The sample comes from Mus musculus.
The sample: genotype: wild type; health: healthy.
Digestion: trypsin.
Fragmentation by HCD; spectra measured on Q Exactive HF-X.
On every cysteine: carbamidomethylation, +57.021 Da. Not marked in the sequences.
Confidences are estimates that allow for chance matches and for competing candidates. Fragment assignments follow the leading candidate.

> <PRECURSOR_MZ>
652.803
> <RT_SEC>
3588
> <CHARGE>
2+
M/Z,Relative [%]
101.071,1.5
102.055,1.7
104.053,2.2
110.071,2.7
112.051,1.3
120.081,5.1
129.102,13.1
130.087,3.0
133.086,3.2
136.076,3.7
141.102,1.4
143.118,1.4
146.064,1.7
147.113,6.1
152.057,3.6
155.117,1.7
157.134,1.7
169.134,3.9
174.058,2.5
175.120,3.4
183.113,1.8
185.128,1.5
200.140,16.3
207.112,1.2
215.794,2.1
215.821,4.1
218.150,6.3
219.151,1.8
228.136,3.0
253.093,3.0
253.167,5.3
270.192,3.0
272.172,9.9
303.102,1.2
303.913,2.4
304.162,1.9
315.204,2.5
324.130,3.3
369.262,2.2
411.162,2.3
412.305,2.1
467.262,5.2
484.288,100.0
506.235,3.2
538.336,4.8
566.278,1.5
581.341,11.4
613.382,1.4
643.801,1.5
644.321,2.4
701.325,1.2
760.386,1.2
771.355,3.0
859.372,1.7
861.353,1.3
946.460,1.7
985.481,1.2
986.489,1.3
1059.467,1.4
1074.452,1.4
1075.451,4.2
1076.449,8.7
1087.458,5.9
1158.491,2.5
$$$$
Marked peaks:
y1+ +K: 147.113
y2+ +A: 218.150
y6+: 760.386
y9++ +EEL: 566.278
b1+ +(+42.01)-M: 174.058
b2+ +E: 303.102
b5+ +ELR: 701.325
b6+ +C: 861.353
b8+ +PE: 1087.458
b9+ +A: 1158.491
y1-H2O+: 129.102
y1-NH3+: 130.087
y2-H2O+: 200.140
y8-NH3+: 985.481
a1+: 146.064
a8+: 1059.467
precursor-H2O++: 643.801
immonium E: 102.055
immonium M: 104.053
y8-NH3+ isotope: 986.489
Sequence: (+42.01)-MEELRCPEAK
Probability: 0.90
Modified residues: acetylation on the N-terminus; Calculated monoisotopic mass: 1303.5901 Da; Bond coverage: 7 of 9; Species: Mus musculus; Precursor neutral mass: 1303.591 Da; Order not fixed by the main ion series: E3-L4, P7-E8